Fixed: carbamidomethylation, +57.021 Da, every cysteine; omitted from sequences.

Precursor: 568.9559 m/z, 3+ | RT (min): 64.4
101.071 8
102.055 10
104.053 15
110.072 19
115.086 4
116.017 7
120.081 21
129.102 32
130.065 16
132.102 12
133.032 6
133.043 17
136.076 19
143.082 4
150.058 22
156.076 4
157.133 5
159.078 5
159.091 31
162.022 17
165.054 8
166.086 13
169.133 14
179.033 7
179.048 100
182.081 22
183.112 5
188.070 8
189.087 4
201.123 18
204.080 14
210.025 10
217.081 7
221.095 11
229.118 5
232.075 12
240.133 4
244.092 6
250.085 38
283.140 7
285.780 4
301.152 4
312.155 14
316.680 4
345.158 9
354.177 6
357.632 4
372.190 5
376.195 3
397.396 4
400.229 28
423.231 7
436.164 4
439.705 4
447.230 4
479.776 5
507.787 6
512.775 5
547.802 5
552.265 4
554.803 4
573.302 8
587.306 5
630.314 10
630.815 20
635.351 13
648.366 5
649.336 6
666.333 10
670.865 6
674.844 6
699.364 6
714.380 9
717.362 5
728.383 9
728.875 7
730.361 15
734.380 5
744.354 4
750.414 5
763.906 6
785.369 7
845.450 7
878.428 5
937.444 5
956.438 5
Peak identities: 179.048: y1 | 250.085: y2 | 436.164: y3 | 400.229: b3 | 717.362: b6 | 845.450: b7 | 423.231: b7²⁺ | 635.351: b11²⁺ | 728.383: b12²⁺ | 763.906: b13²⁺ | 232.075: y2-H2O | 699.364: b6-H2O | 512.775: b9-NH3²⁺ | 312.155: int(PVD) | 133.043: immonium C(cam) | 136.076: immonium Y | 159.091: immonium W
Candidates:
- RKDPYGKPVDIWAC [45%]
- RKDPYGKPVDLWAC [45%]
These differ only by I and L, which have the same mass.
Observed mass: 1703.846 Da

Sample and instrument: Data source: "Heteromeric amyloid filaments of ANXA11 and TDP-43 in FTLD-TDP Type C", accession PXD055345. The sample was sourced from Homo sapiens. Experimental condition: material: prefrontal cortex, sarkosyl-insoluble filament extract; clinical group: FTLD-TDP type C; extract: sarkosyl-insoluble, chymotrypsin digest; fraction: 1. Digestion enzyme: chymotrypsin. Acquired on Q Exactive Plus with HCD.